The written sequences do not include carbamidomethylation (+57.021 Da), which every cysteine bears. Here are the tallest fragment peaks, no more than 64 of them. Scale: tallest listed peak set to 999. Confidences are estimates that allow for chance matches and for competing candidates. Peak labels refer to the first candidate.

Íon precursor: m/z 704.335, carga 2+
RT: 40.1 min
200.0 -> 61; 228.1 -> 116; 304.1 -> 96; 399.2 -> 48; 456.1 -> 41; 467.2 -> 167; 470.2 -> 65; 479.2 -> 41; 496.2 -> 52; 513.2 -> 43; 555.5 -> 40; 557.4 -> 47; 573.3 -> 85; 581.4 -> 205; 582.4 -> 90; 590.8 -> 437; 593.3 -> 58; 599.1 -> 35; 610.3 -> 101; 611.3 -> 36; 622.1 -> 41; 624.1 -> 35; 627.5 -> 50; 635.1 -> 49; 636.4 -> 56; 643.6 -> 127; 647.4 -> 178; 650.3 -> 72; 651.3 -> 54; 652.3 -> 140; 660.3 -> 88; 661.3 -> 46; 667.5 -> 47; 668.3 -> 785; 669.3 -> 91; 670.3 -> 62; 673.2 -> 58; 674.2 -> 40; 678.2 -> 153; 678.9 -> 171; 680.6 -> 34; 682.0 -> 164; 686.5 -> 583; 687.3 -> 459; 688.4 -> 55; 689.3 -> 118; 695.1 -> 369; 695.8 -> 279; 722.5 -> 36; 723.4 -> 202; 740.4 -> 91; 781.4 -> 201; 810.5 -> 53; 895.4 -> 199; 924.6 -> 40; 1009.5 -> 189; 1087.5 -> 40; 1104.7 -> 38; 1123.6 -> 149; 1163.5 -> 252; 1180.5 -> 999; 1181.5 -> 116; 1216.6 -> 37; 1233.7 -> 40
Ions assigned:
y2+	304.1
y3+	467.2
y4+	581.4
y5+	668.3
y6+	781.4
y7+	895.4
y8+	1009.5
y9+	1123.6
y10+	1180.5
y10++	590.8
y11++	647.4
b2+	228.1
b4+	399.2
b5+	513.2
b7+	740.4
b10+	1104.7
b11+	1233.7
y5-H2O+	650.3
y10-NH3+	1163.5
b5-NH3+	496.2
b6-NH3+	610.3
b7-H2O+	722.5
b7-NH3+	723.4
b8-NH3+	810.5
b9-NH3+	924.6
b10-NH3+	1087.5
b11-NH3+	1216.6
p-H2O++	695.1
y4+ iso1	582.4
b6-NH3+ iso1	611.3
y5+ iso1	669.3
y10+ iso1	1181.5
Putative peptide: NIGNNNLSNYER
P(correct): 99%
Mods: none
Elemental formula: C57H90N20O22
Matched intensity: 62%
Source protein: HTH-type transcriptional regulator ImmR (immR, P96631)
Protein positions: 26-37
Species: Bacillus subtilis
Order not fixed by the main ion series: none

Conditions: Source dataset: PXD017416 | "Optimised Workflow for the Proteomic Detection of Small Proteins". The biological material was derived from Bacillus subtilis subsp. subtilis str. 168. Sample details: strain: 168 trp+; material: cells; extract: trypsin digest; method: LTQ Orbitrap Elite, CID. The protease used was trypsin. Fragmented using CID. The fragment scans are low resolution (about ±0.5 m/z).